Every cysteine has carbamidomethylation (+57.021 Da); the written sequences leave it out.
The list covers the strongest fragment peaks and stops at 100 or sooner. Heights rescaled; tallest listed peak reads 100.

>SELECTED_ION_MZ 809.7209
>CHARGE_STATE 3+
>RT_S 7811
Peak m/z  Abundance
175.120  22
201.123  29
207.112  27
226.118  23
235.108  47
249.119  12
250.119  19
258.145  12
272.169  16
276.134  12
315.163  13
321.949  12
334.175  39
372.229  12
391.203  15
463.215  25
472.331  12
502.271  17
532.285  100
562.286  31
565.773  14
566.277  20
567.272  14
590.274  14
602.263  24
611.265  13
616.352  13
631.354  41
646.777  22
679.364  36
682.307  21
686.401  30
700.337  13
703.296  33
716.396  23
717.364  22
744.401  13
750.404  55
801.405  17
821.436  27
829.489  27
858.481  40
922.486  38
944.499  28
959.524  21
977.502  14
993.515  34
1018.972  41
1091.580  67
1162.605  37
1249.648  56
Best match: SFVEVNEEGTEAAAATAAIIM[+15.9949]MR - 55%; or SFVEVNEEGTEAAAATAAIIMM[+15.9949]R - 40%
These differ only in where the modification sits.
Protein: Serpin B6 (LOC100760352, A0A8C2M7B0)
Neutral mass: 2426.141 Da
Fragment annotation, assuming the first: y1 (175.120), a2 (207.112), b2 (235.108), b3 (334.175), b4 (463.215), b5 (562.286), y4 (566.277), y5 (679.364), y6-CH4SO (686.401), y6 (750.404), y7 (821.436), y8-CH4SO (858.481), y8 (922.486), y9 (993.515)
Looks chimeric with: LSGLSAFDIAEELVR (2+, m/z 810.43): b2 (201.123), b3 (258.145), y6 (716.396), y8 (944.499), y10 (1162.605), y11 (1249.648)

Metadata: Taxonomy: Cricetulus griseus. Sample conditions: strain: CHO-K1 (monoclonal antibody producing); material: cells; medium: SFM-II; treatment: 37 °C (no shift). Peptides were generated by digestion with trypsin. Run on Orbitrap Eclipse, fragmented with HCD.